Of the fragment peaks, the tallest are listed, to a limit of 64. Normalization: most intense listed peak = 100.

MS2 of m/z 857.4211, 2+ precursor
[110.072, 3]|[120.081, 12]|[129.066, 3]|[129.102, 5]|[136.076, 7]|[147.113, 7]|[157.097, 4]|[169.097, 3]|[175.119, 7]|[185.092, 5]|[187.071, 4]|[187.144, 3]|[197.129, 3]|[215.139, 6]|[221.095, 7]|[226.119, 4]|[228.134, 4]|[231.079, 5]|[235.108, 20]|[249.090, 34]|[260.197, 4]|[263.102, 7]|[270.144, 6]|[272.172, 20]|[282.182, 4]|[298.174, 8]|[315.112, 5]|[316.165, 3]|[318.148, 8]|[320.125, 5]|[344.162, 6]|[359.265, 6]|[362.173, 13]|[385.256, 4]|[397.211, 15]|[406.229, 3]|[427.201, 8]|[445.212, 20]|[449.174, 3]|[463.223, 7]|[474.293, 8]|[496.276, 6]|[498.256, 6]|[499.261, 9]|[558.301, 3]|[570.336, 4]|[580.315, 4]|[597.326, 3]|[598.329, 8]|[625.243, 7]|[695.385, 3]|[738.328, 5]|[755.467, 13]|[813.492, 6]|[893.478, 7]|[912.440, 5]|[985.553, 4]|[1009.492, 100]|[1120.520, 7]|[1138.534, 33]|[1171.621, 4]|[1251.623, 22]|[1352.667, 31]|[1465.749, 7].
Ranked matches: {"M(ox)TLTIEPGC(cam)YFIPR": 0.99}
Modifications: oxidation on M1 and carbamidomethylation on C9
Chemical formula: C77H120N18O22S2
Calculated mass: 1712.8266 Da
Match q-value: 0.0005
Order not fixed by the main ion series: M1-T2, G8-C9, Y10-F11
Peak annotations: 1009.492 y8, 249.090 b2, 1138.534 y9, 1352.667 y11, 1251.623 y10, 445.212 b4-H2O, 272.172 y2, 397.211 internal-IEPG, 362.173 b3, 120.081 imm. F, 298.174 b3-CH4SO, 625.243 internal-PGC(cam)YF, 1465.749 y12, 136.076 imm. Y, 1120.520 y9-H2O, 175.119 y1, 221.095 a2, 463.223 b4, 215.139 internal-TL, 344.162 b3-H2O, 231.079 b2-H2O, 912.440 y7, 738.328 internal-PGC(cam)YFI, 185.092 b2-CH4SO, 315.112 internal-PGC(cam), 385.256 y3, 187.144 internal-TL-CO, 197.129 internal-TL-H2O, 695.385 y5, 558.301 b5-H2O

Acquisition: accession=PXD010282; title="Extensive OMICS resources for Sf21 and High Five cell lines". The study covers Spodoptera frugiperda and Trichoplusia ni. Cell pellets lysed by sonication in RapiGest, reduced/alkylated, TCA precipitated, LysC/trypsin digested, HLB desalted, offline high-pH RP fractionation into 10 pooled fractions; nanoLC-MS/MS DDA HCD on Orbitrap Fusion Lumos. Recorded for this sample: strain: Sf21; material: cells; extract: tryptic peptides, high pH reversed-phase prefractionated; method: MaxQuant Andromeda peak list, HCD FTMS. enzyme=trypsin. Multiply charged fragments may be listed at their singly charged m/z, since the data were charge-deconvoluted.